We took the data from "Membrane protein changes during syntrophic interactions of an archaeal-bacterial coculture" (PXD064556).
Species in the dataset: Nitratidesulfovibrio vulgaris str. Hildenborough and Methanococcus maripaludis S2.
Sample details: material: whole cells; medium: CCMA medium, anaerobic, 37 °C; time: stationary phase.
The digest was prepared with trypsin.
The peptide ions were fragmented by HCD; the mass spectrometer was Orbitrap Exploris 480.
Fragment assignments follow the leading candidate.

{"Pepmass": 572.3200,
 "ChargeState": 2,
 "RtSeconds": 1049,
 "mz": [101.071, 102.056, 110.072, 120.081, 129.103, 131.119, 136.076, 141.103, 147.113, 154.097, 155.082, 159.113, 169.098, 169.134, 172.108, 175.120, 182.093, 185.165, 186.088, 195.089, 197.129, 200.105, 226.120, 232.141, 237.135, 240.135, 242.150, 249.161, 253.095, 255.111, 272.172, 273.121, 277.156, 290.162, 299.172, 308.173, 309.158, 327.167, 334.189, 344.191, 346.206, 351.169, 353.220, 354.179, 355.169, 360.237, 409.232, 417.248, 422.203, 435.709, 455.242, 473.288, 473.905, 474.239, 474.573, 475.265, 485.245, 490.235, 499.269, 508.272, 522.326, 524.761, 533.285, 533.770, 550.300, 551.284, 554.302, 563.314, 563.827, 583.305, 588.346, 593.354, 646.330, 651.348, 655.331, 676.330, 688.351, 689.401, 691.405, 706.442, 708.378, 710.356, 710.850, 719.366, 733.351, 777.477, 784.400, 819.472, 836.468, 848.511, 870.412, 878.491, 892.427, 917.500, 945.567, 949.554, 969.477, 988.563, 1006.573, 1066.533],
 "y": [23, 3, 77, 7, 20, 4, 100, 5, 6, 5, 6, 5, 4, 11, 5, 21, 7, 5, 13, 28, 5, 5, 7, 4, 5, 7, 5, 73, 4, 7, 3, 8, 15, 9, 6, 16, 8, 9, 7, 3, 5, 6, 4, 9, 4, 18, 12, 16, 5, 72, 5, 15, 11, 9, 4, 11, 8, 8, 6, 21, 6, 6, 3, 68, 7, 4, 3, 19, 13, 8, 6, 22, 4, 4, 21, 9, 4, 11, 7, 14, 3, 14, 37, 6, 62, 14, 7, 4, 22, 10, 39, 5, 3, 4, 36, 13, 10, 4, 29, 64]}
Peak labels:
mz,ion
147.113,y1
360.237,y3
475.265,y4
588.346,y5
689.401,y6
836.468,y7
949.554,y8
1006.573,y9
195.089,b2
308.173,b3
455.242,b4
784.400,b7
499.269,b9^2+
129.103,y1-H2O
988.563,y9-H2O
290.162,b3-H2O
563.314,precursor-H2O^2+
110.072,Imm-H
120.081,Imm-F
Sequences that fit:
1. HGIFTLN[+0.9840]GRK (confidence 99%)
Mods: deamidation on N7
Chemical formula: C51H82N16O14
Share of listed intensity explained: 22%
Protein: Small ribosomal subunit protein uS4 (rpsD, Q72CF5)
Position in protein: 122-131
Protein's organism: Nitratidesulfovibrio vulgaris